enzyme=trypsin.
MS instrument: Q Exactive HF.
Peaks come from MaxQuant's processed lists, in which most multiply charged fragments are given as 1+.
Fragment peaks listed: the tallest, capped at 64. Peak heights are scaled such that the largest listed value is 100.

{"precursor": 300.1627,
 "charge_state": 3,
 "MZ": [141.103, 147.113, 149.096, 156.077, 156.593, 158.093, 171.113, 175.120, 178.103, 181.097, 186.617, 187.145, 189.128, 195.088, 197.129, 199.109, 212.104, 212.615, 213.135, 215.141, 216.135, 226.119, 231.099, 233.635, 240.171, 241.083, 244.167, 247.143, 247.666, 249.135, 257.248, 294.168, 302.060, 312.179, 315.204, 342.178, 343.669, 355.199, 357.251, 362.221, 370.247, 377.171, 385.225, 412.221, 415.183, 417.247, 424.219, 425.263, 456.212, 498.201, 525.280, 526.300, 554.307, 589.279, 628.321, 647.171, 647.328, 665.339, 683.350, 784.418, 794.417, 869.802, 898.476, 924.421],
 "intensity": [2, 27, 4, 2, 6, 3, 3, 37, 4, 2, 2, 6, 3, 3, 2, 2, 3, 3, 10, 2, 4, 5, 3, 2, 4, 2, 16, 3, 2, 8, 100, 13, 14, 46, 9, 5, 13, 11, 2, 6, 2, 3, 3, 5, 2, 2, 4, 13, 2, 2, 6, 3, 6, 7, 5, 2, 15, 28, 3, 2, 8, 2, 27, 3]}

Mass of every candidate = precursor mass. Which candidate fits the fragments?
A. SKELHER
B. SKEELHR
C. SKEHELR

The peptide is SKEELHR (B).

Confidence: high
Marked peaks:
- 156.593: y2++
- 158.093: y1-NH3
- 175.120: y1
- 199.109: b2-NH3
- 213.135: y3++
- 216.135: b2
- 294.168: y2-H2O
- 312.179: y2
- 342.178: y5++
- 425.263: y3
- 456.212: b4-H2O
- 554.307: y4
- 665.339: y5-H2O
- 683.350: y5
- 794.417: y6-NH3
- 898.476: prec